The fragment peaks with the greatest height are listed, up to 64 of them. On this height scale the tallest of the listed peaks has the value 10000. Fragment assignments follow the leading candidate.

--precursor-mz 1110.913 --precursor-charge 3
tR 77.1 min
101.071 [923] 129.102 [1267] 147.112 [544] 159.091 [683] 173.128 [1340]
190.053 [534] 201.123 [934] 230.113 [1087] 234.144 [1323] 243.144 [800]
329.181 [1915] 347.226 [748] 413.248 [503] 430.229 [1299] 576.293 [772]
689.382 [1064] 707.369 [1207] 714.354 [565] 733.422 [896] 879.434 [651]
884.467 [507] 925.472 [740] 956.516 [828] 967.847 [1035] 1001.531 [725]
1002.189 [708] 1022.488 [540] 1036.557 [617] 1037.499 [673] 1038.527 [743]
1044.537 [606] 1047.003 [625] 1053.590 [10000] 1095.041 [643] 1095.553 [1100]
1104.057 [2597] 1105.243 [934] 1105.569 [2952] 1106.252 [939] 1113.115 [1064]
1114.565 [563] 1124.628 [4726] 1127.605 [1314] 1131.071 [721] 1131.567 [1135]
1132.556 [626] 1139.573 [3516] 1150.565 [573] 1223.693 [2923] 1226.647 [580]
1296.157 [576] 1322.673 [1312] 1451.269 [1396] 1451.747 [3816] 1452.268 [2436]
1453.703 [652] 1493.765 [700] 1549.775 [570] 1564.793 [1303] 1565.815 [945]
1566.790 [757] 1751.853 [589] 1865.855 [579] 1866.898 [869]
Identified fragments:
1053.590 → y10
1124.628 → y11
1139.573 → b21(2+)
1105.569 → p-NH3(3+) iso1
1223.693 → y12
1104.057 → b20(2+)
329.181 → b3
1451.269 → y27(2+)
173.128 → a2
234.144 → y2
1322.673 → b13
1564.793 → b15
430.229 → b4
129.102 → y1-H2O
1131.567 → b21-NH3(2+) iso1
1095.553 → b20-NH3(2+)
230.113 → int(QT)
689.382 → y6
1565.815 → y29(2+)
201.123 → b2
1105.243 → p-NH3(3+)
101.071 → imm Q
733.422 → y14(2+)
243.144 → int(NK)
576.293 → y5
347.226 → y3
1131.071 → b21-NH3(2+)
159.091 → imm W
1037.499 → b10
879.434 → b8
1095.041 → b20-H2O(2+)
1036.557 → y10-NH3
1226.647 → y23(2+)
147.112 → y1
413.248 → int(NKVA)
Proposed peptide: SIQTPQSHGTLTAELWDNKVAPPAVLNDISK [near certain]
Mods: none | Chemical formula: C147H236N40O48 | Calculated mass: 3329.7256 Da | Intensity explained: 68% | From protein: Protein PRRC2C (PRRC2C, Q9Y520) | Protein positions: 1977-2007 | Species: Homo sapiens | Precursor neutral mass: 3329.717 Da | Order taken from the database: S1-I2, P5-H8, G9-T10, L11-A13, E14-L15, W16-D17, N18-K19, P22-V25, N27-D28

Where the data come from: Sample organism: Homo sapiens. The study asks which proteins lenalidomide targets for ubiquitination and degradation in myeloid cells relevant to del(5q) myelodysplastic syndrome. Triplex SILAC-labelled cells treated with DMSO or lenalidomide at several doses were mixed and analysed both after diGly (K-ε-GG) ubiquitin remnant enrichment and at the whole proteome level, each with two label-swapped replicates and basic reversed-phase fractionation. Conditions of this sample: extract: whole proteome; method: triplex SILAC (light/medium/heavy), basic reversed-phase fractionation, Q Exactive; silac mix: light lenalidomide 1 uM, medium lenalidomide 10 uM, heavy DMSO; fraction: 15. Digestion: trypsin. The peptide ions were fragmented by HCD.